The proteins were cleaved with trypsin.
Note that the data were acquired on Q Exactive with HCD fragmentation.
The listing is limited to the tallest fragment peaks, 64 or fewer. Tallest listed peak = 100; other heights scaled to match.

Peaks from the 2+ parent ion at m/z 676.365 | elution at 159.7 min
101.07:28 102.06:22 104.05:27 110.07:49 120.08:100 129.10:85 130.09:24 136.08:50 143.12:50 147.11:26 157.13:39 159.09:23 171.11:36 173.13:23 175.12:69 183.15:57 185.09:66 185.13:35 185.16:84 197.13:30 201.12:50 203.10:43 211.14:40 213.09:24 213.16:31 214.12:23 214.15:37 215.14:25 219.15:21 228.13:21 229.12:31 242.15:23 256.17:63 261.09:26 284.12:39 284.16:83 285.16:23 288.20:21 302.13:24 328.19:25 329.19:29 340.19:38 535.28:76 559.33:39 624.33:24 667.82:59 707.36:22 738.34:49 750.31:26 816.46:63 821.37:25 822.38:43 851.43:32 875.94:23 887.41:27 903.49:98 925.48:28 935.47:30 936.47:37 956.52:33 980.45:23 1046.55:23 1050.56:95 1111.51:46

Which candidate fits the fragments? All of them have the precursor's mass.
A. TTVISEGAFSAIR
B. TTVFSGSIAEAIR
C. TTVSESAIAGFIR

B. How many b and y ions does each candidate match? 4 for A, 7 for B and 4 for C.

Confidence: secure, 99%
Peak assignments:
175.12,y1
288.20,y2
559.33,y5
816.46,y8
903.49,y9
1050.56,y10
203.10,b2
185.09,b2-H2O
284.16,b3-H2O
102.06,imm. E
120.08,imm. F